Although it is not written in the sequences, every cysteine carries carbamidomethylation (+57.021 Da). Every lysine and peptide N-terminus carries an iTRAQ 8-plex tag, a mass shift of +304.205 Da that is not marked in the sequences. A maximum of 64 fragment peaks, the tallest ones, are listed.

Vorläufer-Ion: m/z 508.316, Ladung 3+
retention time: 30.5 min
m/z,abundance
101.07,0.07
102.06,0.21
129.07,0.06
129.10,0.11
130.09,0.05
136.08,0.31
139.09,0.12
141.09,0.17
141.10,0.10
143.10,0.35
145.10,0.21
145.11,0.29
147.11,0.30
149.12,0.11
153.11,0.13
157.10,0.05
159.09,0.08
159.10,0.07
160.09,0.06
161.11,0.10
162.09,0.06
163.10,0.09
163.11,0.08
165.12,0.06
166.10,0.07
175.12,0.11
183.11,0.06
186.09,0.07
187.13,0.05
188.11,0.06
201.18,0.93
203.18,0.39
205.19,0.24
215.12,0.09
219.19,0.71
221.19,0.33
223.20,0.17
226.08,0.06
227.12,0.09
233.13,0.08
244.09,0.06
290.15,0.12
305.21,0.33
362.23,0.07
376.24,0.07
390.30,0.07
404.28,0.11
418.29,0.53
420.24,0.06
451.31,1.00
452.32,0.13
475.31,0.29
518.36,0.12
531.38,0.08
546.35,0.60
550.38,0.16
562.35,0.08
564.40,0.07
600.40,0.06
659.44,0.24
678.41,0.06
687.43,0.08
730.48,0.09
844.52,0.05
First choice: LGAIANEVK
Conf.: 0.99
Also possible: none in contention
Elemental formula: C54[13C]14H119N17[15N]2O19
Theoretical neutral mass: 1521.9340 Da
Cleavages seen: 7 of 8
Protein match: Phenylalanine--tRNA ligase alpha subunit (pheS, B0JLL0)
Position in protein: 64-72
Precursor neutral mass: 1521.926 Da
Order taken from the database: A5-N6
Fragment matches: {"imm. E": 102.06, "intact tag": 305.21, "a1": 390.30, "b1": 418.29, "y1": 451.31, "b2": 475.31, "a3": 518.36, "b3": 546.35, "y2": 550.38, "b4": 659.44, "b6": 844.52}

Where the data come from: The sample material stems from Microcystis aeruginosa. The sample: strain: FACHB-905; material: cells; medium: BG-11 with varied phosphorus; time: 7 days; mixed conditions: phosphorus 5.4 mg/L (2 replicates), 0.054 mg/L (3 replicates), 0 mg/L (3 replicates); fraction: SCX fraction 7. The proteins were cleaved with trypsin. These are HCD spectra acquired on Q Exactive HF.